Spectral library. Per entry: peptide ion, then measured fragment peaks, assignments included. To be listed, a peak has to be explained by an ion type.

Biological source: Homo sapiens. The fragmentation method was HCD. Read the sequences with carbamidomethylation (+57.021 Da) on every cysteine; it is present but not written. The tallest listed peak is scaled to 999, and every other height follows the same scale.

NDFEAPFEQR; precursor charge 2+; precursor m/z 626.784
120.081 <308> (immonium F)
175.119 <40> (y1)
202.083 <89> (a2)
212.066 <33> (b2-H2O)
213.051 <30> (b2-NH3)
230.077 <300> (b2)
235.108 <56> (internal DF-CO)
249.124 <44> (internal FE-CO)
263.103 <33> (internal DF)
277.119 <152> (internal FE)
303.177 <143> (y2)
338.674 <21> (y5^2)
348.156 <140> (internal FEA)
349.155 <52> (a3)
359.135 <52> (b3-H2O)
360.118 <73> (b3-NH3)
377.146 <387> (b3)
392.146 <40> (internal DFE)
432.218 <36> (y3)
478.195 <24> (a4)
489.163 <44> (b4-NH3)
506.191 <107> (b4)
577.222 <69> (b5)
579.292 <37> (y4)
676.342 <999> (y5)
747.379 <561> (y6)
858.415 <40> (y7-H2O)
876.421 <381> (y7)
1023.488 <181> (y8)
Confidence in the match: 0.99

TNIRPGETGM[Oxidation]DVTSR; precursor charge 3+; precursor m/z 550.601
155.082 <79> (internal PG)
158.093 <56> (y1-NH3)
175.119 <220> (y1)
199.072 <98> (b2-NH3)
216.098 <508> (b2)
262.151 <164> (y2)
263.070 <59> (internal M[Oxidation]D)
270.192 <67> (internal IR)
284.123 <111> (internal PGE)
346.172 <56> (y3-NH3)
363.199 <865> (y3)
462.267 <728> (y4)
463.739 <59> (b9^2)
468.256 <156> (b4-NH3)
485.283 <368> (b4)
574.255 <61> (y11-H2O^2)
577.295 <999> (y5)
583.260 <84> (y11^2)
629.313 <197> (y12-CH4SO^2)
639.354 <57> (b6)
660.331 <184> (y6-CH4SO)
661.314 <170> (y12^2)
685.855 <531> (y13-CH4SO^2)
708.847 <108> (y13-H2O^2)
717.352 <234> (y7-CH4SO)
717.852 <395> (y13^2)
718.355 <436> (y13^2+i)
724.325 <164> (y6)
742.875 <159> (y14-CH4SO^2)
751.380 <76> (b7-NH3)
768.401 <304> (b7)
774.880 <96> (y14^2)
775.389 <139> (y14^2+i)
781.349 <121> (y7)
818.400 <88> (y8-CH4SO)
869.449 <66> (b8)
909.446 <93> (b9-NH3)
926.472 <176> (b9)
1101.520 <77> (y11-CH4SO)
Confidence in the match: 0.99